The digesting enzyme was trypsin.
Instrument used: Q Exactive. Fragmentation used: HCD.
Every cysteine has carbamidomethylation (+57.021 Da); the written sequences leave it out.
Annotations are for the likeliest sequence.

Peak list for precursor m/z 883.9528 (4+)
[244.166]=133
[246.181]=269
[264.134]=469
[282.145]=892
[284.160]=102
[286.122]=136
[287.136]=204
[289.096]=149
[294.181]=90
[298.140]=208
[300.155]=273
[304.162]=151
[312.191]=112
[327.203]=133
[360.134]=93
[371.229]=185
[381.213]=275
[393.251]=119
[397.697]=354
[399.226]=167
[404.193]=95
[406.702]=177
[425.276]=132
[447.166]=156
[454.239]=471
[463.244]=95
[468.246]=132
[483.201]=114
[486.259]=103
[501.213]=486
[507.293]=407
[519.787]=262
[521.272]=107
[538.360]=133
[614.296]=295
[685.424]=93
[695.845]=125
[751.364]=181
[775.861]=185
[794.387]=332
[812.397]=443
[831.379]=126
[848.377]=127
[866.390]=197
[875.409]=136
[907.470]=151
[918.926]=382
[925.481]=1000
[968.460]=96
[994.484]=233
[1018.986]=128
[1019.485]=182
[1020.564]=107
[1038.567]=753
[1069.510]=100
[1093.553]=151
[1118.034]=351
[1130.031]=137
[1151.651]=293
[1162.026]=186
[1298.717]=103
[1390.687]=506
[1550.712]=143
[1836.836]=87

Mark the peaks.
246.181 y2; 282.145 PTT-H2O internal; 286.122 PGM internal; 287.136 SAQ internal; 289.096 QC internal; 294.181 PTI-H2O internal; 298.140 PAE internal; 300.155 PTT internal; 312.191 PTI internal; 360.134 AQC internal; 393.251 y3; 399.226 PTTV internal; 425.276 PTIL internal; 447.166 SAQC internal; 486.259 PTTVS internal; 501.213 PGMSQ internal; 507.293 y4; 538.360 PTILL internal; 614.296 b6; 685.424 PTILLF internal; 695.845 y12++; 751.364 y6; 775.861 y13++; 794.387 b8-H2O; 812.397 b8; 831.379 y14-NH3++; 848.377 y7-H2O; 866.390 y7; 875.409 y15++; 907.470 b9-H2O; 918.926 y16++; 925.481 b9; 968.460 y17++; 994.484 y8; 1018.986 y18++; 1019.485 y18++ iso1; 1020.564 b10-H2O; 1038.567 b10; 1069.510 y19++; 1093.553 y9; 1118.034 y20++; 1151.651 b11; 1298.717 b12; 1390.687 y12; 1550.712 y13; 1836.836 y16

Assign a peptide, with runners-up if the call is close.
- IPGMSQPTILLFPTTVSAQCPAEVKDEDNFVK [0.99]

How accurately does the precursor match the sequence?
Taking 883.9480 as the calculated m/z, the error equals +5.4 ppm.